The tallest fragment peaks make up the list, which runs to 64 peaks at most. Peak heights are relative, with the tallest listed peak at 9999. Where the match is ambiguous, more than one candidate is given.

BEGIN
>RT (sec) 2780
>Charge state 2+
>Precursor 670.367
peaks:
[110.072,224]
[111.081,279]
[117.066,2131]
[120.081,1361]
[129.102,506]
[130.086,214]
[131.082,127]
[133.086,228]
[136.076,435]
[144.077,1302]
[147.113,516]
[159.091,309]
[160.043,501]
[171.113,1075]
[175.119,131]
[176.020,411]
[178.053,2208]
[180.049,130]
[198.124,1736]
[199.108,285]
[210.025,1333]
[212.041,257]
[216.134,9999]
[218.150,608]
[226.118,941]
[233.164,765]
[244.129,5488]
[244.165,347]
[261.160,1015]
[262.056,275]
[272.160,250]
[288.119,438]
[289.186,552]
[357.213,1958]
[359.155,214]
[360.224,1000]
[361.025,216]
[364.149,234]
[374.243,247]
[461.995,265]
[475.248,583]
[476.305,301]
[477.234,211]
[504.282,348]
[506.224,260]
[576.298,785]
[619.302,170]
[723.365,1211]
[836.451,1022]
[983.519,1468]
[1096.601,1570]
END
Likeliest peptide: [+57.0215]-SVLFLFTDAAAK
Certainty: 70%
Alternative assignments: none of these (confidence 30%)
Observed mass: 1338.719 Da
Assigned peaks:
117.066 → a1
120.081 → Imm-F
129.102 → y1-H2O
130.086 → y1-NH3
147.113 → y1
216.134 → a2
218.150 → y2
226.118 → b2-H2O
233.164 → int LF-CO
244.129 → b2
261.160 → int LF
272.160 → y3-NH3
288.119 → int TDA
289.186 → y3
357.213 → b3
359.155 → int TDAA
360.224 → y4
364.149 → int FTD
374.243 → int LFL
475.248 → y5
477.234 → int LFTD
504.282 → b4
576.298 → y6
723.365 → y7
836.451 → y8
983.519 → y9
1096.601 → y10

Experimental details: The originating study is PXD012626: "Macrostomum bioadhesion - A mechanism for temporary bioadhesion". The sample comes from Macrostomum lignano. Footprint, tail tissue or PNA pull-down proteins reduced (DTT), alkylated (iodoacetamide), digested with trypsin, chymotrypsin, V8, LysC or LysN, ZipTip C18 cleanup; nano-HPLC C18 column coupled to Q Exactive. The sample: strain: DV1; material: adhesive footprints. For digestion, trypsin was used. Fragmentation by HCD; spectra measured on Q Exactive.